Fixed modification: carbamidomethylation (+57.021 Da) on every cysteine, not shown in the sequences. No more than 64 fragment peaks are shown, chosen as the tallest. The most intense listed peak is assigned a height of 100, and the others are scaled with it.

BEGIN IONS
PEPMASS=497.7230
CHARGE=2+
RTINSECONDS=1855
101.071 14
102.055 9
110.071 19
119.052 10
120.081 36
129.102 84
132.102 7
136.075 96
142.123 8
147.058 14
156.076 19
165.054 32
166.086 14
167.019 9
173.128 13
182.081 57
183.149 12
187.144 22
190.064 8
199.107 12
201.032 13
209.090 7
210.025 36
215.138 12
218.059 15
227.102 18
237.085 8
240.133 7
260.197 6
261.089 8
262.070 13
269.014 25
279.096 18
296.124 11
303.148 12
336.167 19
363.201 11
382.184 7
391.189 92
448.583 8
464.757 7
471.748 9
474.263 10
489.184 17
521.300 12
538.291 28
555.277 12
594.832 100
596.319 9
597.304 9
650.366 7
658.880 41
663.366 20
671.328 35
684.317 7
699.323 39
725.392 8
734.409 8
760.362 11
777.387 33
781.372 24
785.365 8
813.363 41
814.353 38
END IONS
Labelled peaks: 136.08 -> Y immonium | 182.08 -> y1 | 190.06 -> a2 | 218.06 -> b2 | 279.10 -> y2-NH3 | 296.12 -> y2 | 489.18 -> b4 | 671.33 -> a6 | 699.32 -> b6 | 760.36 -> y6-NH3 | 777.39 -> y6 | 785.37 -> a7 | 813.36 -> b7
Proposed peptide: GCDRPINY (confidence 0.95)
Elemental formula: C41H63N13O14S; Monoisotopic mass: 993.4338 Da; Error: -2.4 ppm; Intensity explained: 28%; Bonds covered: 4 of 7; Protein: Prostaglandin reductase 3 (PTGR3, Q8N4Q0); Location: 217-224; Protein's organism: Homo sapiens; Neutral mass: 993.431 Da; Residues the ladder does not order: G1-C2, D3-R4, P5-I6

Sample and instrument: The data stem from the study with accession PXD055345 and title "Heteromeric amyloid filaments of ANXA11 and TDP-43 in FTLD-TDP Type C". The sample originates from Homo sapiens. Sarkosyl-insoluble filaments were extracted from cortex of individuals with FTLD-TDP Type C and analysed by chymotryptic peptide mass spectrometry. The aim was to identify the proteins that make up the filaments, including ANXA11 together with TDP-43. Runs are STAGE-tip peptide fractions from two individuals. Sample conditions: material: prefrontal cortex, sarkosyl-insoluble filament extract; clinical group: FTLD-TDP type C; extract: sarkosyl-insoluble, chymotrypsin digest; fraction: 1. Peptides were produced with chymotrypsin as the protease. The peptide ions were fragmented by HCD; the mass spectrometer was Q Exactive Plus.